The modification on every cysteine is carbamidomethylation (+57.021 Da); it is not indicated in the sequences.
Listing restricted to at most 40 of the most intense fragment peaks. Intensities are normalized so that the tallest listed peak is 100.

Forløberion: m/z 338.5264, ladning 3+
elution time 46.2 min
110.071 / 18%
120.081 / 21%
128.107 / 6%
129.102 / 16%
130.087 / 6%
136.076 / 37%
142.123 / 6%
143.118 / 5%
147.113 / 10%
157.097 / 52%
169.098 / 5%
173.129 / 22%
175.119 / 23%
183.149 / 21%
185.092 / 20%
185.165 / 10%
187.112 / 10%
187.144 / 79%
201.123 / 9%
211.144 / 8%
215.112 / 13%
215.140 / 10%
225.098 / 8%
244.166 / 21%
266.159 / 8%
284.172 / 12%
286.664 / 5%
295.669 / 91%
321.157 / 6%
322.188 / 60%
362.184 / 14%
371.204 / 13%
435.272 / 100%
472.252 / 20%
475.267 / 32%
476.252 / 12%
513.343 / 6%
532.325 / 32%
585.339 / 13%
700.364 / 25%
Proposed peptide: TIVDITSHK (confidence 99%)
Molecular formula: C44H76N12O15
Calculated monoisotopic mass: 1012.5553 Da
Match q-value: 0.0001
Measured neutral mass: 1012.557 Da
Stretches of unproven order: T1-I2
Peak labels: H immonium at 110.071; y1-H2O at 129.102; y1-NH3 at 130.087; y1 at 147.113; a2 at 187.144; b2 at 215.140; y2-H2O at 266.159; y2 at 284.172; y3 at 371.204; y4 at 472.252; y5 at 585.339; y6 at 700.364

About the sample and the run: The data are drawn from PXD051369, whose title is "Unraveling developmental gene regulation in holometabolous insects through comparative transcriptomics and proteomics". Sample source (organism): Bombyx mori. Peptides were generated by digestion with trypsin. Data were collected with HCD fragmentation on Orbitrap Exploris 480.